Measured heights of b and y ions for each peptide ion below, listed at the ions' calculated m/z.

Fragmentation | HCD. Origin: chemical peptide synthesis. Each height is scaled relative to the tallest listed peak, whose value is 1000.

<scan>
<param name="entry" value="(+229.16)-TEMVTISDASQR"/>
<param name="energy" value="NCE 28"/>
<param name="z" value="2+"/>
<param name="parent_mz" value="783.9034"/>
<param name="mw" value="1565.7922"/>
<MZ>461.247 1106.560 1107.546 460.260 690.369 877.437 175.119 791.417 591.301 331.218 776.390 904.501 976.506 1236.589 663.306 991.533 1177.597 1264.629 1392.688 390.210 576.274</MZ>
<abundance>1000 520 320 220 210 170 160 160 150 110 110 110 90 90 80 70 70 50 50 30 20</abundance>
<annotation>"y4" "b8" "y10" "b2" "b4" "y8" "y1" "b5" "b3" "b1" "y7" "b6" "y9" "y11" "y6" "b7" "b9" "b10" "b11" "y3" "y5"</annotation>
</scan>

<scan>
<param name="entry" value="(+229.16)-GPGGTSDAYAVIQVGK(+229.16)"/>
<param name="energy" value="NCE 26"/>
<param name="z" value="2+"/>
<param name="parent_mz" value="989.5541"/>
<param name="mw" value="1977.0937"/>
<MZ>801.394 433.297 1177.714 376.276 660.424 1205.600 532.366 773.508 1318.684 846.462 1446.743 1035.495 1545.811 287.192 943.614 599.335 1602.833 1379.773 498.287 1691.917 441.266 686.367 1292.741 589.361</MZ>
<abundance>1000 754 649 614 526 456 438 438 386 316 298 263 263 246 246 123 123 105 88 88 70 70 53 18</abundance>
<annotation>"b7" "y2" "y9" "y1" "y4" "b11" "y3" "y5" "b12" "y15(2+)" "b13" "b9" "b14" "b1" "y7" "b5" "b15" "y11" "b4" "y15" "b3" "b6" "y10" "y9(2+)"</annotation>
</scan>

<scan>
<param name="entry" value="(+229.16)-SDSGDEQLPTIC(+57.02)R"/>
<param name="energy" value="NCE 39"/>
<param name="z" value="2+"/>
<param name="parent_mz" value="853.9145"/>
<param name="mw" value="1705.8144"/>
<MZ>175.119 432.229 691.310 948.411 317.202 646.334 820.352 335.150 759.418 1016.519 1061.495 1275.600 448.234 576.283 887.477 519.261</MZ>
<abundance>1000 780 630 460 360 360 270 190 180 180 180 120 110 110 100 90</abundance>
<annotation>"y1" "b2" "b5" "b7" "b1" "y5" "b6" "y2" "y6" "y8" "b8" "y11" "y3" "b4" "y7" "b3"</annotation>
</scan>

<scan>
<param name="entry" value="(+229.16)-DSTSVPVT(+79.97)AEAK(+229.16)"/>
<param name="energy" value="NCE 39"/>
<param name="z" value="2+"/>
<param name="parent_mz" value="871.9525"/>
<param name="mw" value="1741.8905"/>
<MZ>620.309 376.276 719.377 447.313 345.197 647.393 533.277 432.229 576.355 816.430 915.498</MZ>
<abundance>1000 790 640 390 380 230 220 150 120 40 40</abundance>
<annotation>"b4" "y1" "b5" "y2" "b1" "y4" "b3" "b2" "y3" "b6" "b7"</annotation>
</scan>

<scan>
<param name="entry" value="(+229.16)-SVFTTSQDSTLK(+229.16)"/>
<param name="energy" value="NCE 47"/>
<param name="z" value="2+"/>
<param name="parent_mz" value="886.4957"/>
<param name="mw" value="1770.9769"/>
<MZ>317.202 416.271 376.276 563.339 664.387 489.360 677.440 590.407 765.434 1095.552 792.466 852.466 1007.557</MZ>
<abundance>1000 480 330 260 110 100 90 40 40 30 20 20 10</abundance>
<annotation>"b1" "b2" "y1" "b3" "b4" "y2" "y4" "y3" "b5" "b8" "y5" "b6" "y7"</annotation>
</scan>

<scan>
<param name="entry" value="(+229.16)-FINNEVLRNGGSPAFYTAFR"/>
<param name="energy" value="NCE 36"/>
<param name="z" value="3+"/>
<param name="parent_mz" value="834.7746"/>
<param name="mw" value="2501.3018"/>
<MZ>1173.569 849.960 847.451 923.494 175.119 972.494 828.436 765.915 1063.542 1287.612 946.520 377.239 718.409 1005.026 1007.000 1055.550 604.366 1164.602 490.323 657.336 804.404 608.356 1116.547 722.399 494.272 949.979 1091.068 814.441 875.441 322.187 393.224 486.751 665.377 892.958 778.902 693.888</MZ>
<abundance>1000 580 470 450 370 320 300 290 290 270 230 220 190 160 160 160 150 150 120 110 110 100 100 90 70 70 70 60 60 50 40 40 40 40 30 20</abundance>
<annotation>"y11" "b14(2+)" "b5" "b15(2+)" "y1" "y8" "y15(2+)" "b12(2+)" "y19(2+)" "y12" "b6" "b1" "b4" "b16(2+)" "y18(2+)" "b17(2+)" "b3" "b19(2+)" "b2" "y5" "y6" "b8(2+)" "y10" "b11(2+)" "y4" "y17(2+)" "b18(2+)" "b13(2+)" "y7" "y2" "y3" "y8(2+)" "b9(2+)" "y16(2+)" "y14(2+)" "b10(2+)"</annotation>
</scan>